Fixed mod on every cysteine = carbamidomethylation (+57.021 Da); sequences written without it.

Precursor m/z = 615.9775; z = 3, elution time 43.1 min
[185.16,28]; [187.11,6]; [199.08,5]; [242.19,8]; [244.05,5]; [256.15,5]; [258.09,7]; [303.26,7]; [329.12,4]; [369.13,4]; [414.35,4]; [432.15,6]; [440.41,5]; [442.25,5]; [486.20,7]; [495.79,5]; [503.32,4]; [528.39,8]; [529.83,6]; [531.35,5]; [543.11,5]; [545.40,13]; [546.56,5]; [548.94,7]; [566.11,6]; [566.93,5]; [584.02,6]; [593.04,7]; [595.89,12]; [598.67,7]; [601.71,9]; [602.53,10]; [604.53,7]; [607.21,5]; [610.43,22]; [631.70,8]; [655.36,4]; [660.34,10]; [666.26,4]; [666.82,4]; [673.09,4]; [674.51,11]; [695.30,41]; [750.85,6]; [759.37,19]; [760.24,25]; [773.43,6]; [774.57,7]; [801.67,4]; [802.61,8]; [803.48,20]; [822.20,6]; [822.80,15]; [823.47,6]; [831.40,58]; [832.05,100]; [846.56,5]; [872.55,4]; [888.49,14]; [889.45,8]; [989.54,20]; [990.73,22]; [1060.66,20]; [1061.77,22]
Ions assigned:
185.16  b2
242.19  b3
303.26  y2
329.12  b4
414.35  y3-H2O
545.40  y4
546.56  y4 M+1
601.71  y11(2+)
660.34  y5
695.30  y13(2+)
759.37  y6 or y14(2+)
831.40  y16(2+)
888.49  y7
889.45  y7 M+1
989.54  y8
1060.66  y9
Putative IDs:
1) ALGSEGEAAATEVDLERK, secure
Calculated monoisotopic mass: 1844.9116 Da
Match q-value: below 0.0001
Protein match: STE20-like serine/threonine-protein kinase (Slk, O54988)
Order not fixed by the main ion series: A1-L2, G6-E7, E12-V13, L15-E16, R17-K18

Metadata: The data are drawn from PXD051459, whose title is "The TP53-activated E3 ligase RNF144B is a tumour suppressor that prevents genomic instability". Sample: Mus musculus. The study asks which proteins the TP53 target E3 ubiquitin ligase RNF144B controls during suppression of transformation. Oncogene-expressing (E1A and HRas G12V) mouse embryonic fibroblasts carrying a control shRNA against Renilla luciferase or an shRNA against Rnf144b were compared by label-free steady-state proteomics in three biological replicates each. Conditions of this sample: material: oncogene-expressing (E1A, HRas G12V) mouse embryonic fibroblasts; genotype: Rnf144b knockdown (shRNA); medium: DMEM with 10% FBS. Protein digestion was performed with trypsin. The measurements used Orbitrap Eclipse as the mass spectrometer and HCD for fragmentation. MS2 resolution: low (0.5 m/z tolerance).